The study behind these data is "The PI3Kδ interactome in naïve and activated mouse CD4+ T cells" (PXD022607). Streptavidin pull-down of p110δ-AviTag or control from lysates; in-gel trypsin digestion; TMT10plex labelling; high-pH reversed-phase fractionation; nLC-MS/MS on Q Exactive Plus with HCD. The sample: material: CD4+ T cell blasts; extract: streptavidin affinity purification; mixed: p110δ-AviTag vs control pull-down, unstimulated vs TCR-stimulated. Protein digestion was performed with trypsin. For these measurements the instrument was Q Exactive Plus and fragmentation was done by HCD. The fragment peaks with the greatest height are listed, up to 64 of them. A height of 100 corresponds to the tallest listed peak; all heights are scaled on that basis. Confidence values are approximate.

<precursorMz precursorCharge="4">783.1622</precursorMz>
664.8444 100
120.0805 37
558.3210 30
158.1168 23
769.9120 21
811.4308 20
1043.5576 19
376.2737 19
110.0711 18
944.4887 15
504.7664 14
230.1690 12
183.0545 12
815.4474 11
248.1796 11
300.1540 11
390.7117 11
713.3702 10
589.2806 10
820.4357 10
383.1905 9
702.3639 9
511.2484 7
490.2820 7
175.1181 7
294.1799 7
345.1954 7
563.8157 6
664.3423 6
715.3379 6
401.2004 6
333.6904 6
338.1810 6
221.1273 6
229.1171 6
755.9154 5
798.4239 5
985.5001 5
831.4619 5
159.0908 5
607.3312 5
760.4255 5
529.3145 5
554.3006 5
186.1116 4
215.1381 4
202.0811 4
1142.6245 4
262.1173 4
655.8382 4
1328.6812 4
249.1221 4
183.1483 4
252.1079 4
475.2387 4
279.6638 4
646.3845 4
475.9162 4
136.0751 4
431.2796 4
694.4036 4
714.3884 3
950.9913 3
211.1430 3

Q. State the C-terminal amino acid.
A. Arginine, written R.

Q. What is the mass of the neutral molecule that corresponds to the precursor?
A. 3128.620 Da, which is the difference m/z − 1.00728 multiplied by 4.

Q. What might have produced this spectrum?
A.
  (+229.16)-DGK(+229.16)YGFSDPLTFNSVVELINHYR - very high

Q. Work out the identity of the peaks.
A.
  175.1181 y1
  338.1810 y2
  475.2387 y3
  589.2806 y4
  702.3639 y5
  815.4474 y6
  944.4887 y7
  1043.5576 y8
  1142.6245 y9
  345.1954 b1
  490.2820 b5^2+
  563.8157 b6^2+
  607.3312 b7^2+
  1328.6812 b8
  664.8444 b8^2+
  713.3702 b9^2+
  769.9120 b10^2+
  820.4357 b11^2+
  950.9913 b13^2+
  798.4239 y6-NH3
  655.8382 b8-H2O^2+
  811.4308 b11-H2O^2+
  985.5001 b14-H2O^2+
  183.1483 int. PL-CO
  202.0811 int. NS
  211.1430 int. PL
  215.1381 int. LT
  221.1273 int. TF-CO
  229.1171 int. VE
  249.1221 int. TF
  252.1079 int. NH
  262.1173 int. FN
  110.0711 Imm-H
  120.0805 Imm-F
  136.0751 Imm-Y
  230.1690 whole tag

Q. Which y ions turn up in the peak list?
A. y1, y2, y3, y4, y5, y6, y7, y8 and y9.

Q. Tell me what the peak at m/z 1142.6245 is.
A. Identity of m/z 1142.6245: y9 - the last 9 residues (VVELINHYR), charge 1+.